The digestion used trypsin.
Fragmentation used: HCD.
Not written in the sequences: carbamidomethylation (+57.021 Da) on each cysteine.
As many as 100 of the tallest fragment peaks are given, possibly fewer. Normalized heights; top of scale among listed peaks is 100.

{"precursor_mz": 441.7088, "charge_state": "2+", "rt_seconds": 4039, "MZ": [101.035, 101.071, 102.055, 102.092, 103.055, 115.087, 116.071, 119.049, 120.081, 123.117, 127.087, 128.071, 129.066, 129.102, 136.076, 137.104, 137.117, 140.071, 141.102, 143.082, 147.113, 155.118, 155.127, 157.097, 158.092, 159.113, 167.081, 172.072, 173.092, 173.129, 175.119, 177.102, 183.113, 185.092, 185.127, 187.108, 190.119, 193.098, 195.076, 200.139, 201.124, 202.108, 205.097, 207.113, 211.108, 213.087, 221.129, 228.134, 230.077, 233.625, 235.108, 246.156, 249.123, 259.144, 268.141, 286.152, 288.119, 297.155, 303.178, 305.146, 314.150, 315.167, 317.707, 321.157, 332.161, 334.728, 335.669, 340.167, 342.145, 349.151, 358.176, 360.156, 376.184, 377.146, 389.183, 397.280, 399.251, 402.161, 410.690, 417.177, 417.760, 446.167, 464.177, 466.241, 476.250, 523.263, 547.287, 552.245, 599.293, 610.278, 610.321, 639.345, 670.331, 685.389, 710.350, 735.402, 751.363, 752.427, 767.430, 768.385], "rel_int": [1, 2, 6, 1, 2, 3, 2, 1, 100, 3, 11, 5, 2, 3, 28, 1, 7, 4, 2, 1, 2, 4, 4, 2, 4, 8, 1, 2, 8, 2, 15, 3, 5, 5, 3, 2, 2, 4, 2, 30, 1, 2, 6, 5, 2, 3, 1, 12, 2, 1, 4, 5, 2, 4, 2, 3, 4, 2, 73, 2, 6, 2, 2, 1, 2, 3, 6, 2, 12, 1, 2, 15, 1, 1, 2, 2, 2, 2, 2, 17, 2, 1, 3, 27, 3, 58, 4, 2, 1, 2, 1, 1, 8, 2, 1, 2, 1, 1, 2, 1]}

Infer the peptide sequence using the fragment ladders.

Given a precursor m/z of 441.7088 and a charge of 2+, the neutral mass equals 881.403 Da.

In the y series, reading runs from the C-terminus and begins at water plus a proton (19.018):
y1 175.119: +156.101 = R
y2 246.156: +71.037 = A
y3 303.178: +57.022 = G
y4 466.241: +163.063 = Y
y5 523.263: +57.022 = G
y6 670.331: +147.068 = F
How far from the last y ion to MH+? 212.08 = a gap (could be D + P, in either order)

b series (read from the N-terminus; start 1.007, a proton):
b2 213.087: +212.080 = a gap (could be D + P, in either order)
b3 360.156: +147.069 = F
b4 417.177: +57.021 = G

These steps get as far as <212.080>FGYGAR, leaving the gaps open.

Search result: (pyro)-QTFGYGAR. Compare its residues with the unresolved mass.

(pyro)-QT accounts for the 212.080 gap (calc. 212.080).
Whole peptide: calculated 881.403 Da, measured 881.403.

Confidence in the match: 99%
Fragment assignments:
- immonium Q, 101.071
- immonium F, 120.081
- internal-GA, 129.066
- immonium Y, 136.076
- y1-NH3, 158.092
- y1, 175.119
- internal-FG-CO, 177.102
- a2, 185.092
- b2-H2O, 195.076
- internal-FG, 205.097
- b2, 213.087
- internal-TF-CO, 221.129
- y4²⁺, 233.625
- y2, 246.156
- internal-TF, 249.123
- y3-NH3, 286.152
- y3, 303.178
- a3, 332.161
- y6²⁺, 335.669
- b3-H2O, 342.145
- internal-GYGA, 349.151
- b3, 360.156
- a4, 389.183
- b4, 417.177
- y4, 466.241
- y5, 523.263
- y6, 670.331